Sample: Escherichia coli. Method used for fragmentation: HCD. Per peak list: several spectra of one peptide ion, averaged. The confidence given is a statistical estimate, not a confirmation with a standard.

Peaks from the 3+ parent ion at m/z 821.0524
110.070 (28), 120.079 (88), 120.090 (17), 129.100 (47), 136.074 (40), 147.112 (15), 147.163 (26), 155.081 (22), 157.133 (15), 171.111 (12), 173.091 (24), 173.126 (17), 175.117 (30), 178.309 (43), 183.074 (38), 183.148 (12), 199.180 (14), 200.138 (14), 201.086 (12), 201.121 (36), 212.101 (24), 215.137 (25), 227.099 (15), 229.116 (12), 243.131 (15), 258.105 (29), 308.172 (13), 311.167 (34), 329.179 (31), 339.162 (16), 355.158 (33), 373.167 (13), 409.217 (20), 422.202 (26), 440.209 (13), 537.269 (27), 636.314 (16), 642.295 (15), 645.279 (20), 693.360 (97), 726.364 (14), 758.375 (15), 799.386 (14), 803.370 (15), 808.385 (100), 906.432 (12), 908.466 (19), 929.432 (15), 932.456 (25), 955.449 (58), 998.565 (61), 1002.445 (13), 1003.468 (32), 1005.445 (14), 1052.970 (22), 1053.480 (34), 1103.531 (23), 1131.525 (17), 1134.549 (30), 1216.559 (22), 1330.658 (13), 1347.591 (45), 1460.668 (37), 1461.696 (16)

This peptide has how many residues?
22 residues long.

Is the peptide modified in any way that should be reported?
Modified: yes (deamidation on N16).

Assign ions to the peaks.
175.117 → y1 +R
409.217 → y3 +YA
537.269 → y4 +Q
693.360 → y6 +GV
808.385 → y7 +N[+0.9840]
955.449 → y8 +F
1216.559 → y10 +NF
1347.591 → y11 +M
1460.668 → y12 +I
799.386 → y13 2+ +H
1002.445 → y17 2+
1052.970 → y18 2+ +T
201.086 → b2 +EA
258.105 → b3 +G
183.074 → b2-H2O
339.162 → b4-H2O
440.209 → b5-H2O
173.091 → a2
173.126 → int VT-CO
201.121 → int VT
308.172 → int GHI
329.179 → int AGVT
110.070 → imm(H)
120.079 → imm(F)
136.074 → imm(Y)
1053.480 → y18 2+ isotope
1461.696 → y12 isotope

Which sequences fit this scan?
EAGVTFMAGHIMNFFN[+0.9840]GVQYAR
Posterior probability: 99%